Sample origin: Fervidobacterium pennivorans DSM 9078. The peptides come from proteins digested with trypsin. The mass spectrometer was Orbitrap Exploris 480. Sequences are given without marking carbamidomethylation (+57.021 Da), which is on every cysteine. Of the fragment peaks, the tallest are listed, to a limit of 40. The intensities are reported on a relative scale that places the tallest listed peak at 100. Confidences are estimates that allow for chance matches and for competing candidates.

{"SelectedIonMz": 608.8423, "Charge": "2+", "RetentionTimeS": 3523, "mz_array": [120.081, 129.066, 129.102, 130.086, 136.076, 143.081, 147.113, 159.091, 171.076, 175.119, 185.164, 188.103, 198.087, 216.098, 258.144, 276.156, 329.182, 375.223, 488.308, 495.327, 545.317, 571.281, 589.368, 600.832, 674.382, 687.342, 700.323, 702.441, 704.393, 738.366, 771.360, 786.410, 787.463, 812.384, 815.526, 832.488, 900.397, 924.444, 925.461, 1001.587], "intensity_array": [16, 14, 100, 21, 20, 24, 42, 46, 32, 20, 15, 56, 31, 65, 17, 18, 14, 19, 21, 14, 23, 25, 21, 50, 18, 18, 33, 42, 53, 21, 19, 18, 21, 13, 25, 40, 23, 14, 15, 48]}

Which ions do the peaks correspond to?
147.113 [y1], 276.156 [y2], 375.223 [y3], 488.308 [y4], 702.441 [y6], 815.526 [y7], 1001.587 [y9], 216.098 [b2], 129.102 [y1-H2O], 130.086 [y1-NH3], 258.144 [y2-H2O], 198.087 [b2-H2O], 188.103 [a2]

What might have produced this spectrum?
NTGEITILVEK
ID confidence: 99%
Other candidates: n/a

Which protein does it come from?
Lysine--tRNA ligase (lysS, H9UDF1), residues 116 to 126.

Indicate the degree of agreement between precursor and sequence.
Compared with the calculated m/z (608.8428), the error amounts to -0.8 ppm.

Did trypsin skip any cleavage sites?
Count: 0.

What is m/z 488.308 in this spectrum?
The m/z 488.308 peak is y4, meaning the last 4 residues (LVEK), charge 1+.